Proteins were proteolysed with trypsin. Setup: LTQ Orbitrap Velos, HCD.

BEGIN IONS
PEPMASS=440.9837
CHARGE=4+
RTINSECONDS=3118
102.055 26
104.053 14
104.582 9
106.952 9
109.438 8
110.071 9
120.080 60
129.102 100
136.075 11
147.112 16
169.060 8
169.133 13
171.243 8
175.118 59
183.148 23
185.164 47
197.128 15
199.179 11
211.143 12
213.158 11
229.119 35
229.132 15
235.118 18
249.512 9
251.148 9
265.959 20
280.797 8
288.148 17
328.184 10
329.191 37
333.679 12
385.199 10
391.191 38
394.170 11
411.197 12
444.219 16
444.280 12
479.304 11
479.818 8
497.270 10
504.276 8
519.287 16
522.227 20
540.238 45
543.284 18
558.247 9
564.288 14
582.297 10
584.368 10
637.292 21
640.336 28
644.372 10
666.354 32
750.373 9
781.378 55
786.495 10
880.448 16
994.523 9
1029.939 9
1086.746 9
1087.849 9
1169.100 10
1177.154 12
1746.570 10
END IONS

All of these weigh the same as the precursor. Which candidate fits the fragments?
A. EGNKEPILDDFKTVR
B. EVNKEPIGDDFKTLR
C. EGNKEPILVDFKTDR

C fits best. The matched b and y ions number 4 for A, 2 for B and 9 for C.

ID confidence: 99%
Annotation:
m/z 175.118: y1
m/z 391.191: y3
m/z 519.287: y4
m/z 666.354: y5
m/z 333.679: y5++
m/z 781.378: y6
m/z 880.448: y7
m/z 497.270: y8++
m/z 558.247: b5
m/z 169.060: b2-H2O
m/z 411.197: b4-H2O
m/z 540.238: b5-H2O
m/z 637.292: b6-H2O
m/z 750.373: b7-H2O
m/z 102.055: a1
m/z 328.184: int(LVD)
m/z 120.080: imm F